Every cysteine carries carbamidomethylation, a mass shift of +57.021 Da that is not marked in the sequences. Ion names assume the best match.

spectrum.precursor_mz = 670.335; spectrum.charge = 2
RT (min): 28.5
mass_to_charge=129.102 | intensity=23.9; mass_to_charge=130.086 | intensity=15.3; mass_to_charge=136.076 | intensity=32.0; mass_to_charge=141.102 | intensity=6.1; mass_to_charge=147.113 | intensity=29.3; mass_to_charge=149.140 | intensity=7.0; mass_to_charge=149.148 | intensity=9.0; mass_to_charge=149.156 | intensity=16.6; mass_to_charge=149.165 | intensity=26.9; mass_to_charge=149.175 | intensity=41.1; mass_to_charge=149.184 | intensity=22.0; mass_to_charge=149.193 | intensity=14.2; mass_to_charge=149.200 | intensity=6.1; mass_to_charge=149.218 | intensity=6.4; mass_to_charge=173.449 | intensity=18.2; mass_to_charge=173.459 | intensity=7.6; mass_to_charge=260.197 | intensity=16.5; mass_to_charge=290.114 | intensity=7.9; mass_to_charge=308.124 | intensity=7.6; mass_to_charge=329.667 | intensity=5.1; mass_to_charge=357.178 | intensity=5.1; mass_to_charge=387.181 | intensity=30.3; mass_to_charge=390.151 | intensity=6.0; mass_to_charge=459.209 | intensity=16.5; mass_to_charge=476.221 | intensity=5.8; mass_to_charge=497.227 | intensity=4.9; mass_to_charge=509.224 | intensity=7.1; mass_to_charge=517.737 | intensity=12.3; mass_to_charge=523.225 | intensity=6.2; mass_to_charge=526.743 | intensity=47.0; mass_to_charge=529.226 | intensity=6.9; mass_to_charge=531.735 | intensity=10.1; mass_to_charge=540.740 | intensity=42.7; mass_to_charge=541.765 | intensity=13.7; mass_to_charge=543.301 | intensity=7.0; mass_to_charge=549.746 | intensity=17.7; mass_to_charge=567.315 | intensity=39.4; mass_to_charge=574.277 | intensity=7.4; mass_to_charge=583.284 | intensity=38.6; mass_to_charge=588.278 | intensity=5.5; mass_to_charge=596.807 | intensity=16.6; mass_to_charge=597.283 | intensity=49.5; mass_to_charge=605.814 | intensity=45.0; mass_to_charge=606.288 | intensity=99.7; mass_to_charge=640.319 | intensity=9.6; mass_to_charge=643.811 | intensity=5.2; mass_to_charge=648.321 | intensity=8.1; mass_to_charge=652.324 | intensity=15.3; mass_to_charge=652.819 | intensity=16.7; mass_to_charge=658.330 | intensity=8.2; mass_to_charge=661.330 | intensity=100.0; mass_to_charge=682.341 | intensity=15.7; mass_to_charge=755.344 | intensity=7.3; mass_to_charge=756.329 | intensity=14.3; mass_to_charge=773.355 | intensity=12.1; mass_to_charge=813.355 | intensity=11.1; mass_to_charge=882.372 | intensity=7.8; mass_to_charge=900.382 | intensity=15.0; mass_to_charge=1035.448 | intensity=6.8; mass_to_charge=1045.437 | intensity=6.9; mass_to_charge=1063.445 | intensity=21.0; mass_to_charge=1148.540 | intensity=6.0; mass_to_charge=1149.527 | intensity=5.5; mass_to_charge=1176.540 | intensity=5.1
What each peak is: y1 at 147.113 | y2 at 260.197 | y5 at 567.315 | y6 at 682.341 | y10++ at 605.814 | b4 at 543.301 | b5 at 658.330 | b5++ at 329.667 | b6 at 773.355 | b6++ at 387.181 | b8++ at 459.209 | b9++ at 540.740 | b10++ at 597.283 | y1-H2O at 129.102 | y1-NH3 at 130.086 | y10-H2O++ at 596.807 | b5-H2O at 640.319 | b6-H2O at 755.344 | b6-NH3 at 756.329 | b7-NH3 at 813.355 | b8-NH3 at 900.382 | b9-NH3 at 1063.445 | b9-H2O++ at 531.735 | b10-NH3 at 1176.540 | b10-H2O++ at 588.278 | precursor-H2O++ at 661.330 | int(GSY-H2O) at 290.114 | int(GSY) at 308.124 | Imm-Y at 136.076
Peptide candidates:
* ETRRDDGSYIK [confident, 99%]
Mods: none; Monoisotopic mass: 1338.6528 Da; Explained intensity: 54%; Organism: Fusobacterium nucleatum; Order not fixed by the main ion series: T2-R4, G7-S8

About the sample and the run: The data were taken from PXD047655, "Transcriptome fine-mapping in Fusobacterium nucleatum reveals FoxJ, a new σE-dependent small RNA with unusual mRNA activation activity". The sample was sourced from Fusobacterium nucleatum subsp. nucleatum ATCC 23726. Sample details: strain: ATCC 23726; material: cells; genome: NZ_CP028109.1. The proteins underwent trypsin digestion. The fragmentation method was HCD, and the measurements were made on Orbitrap Fusion.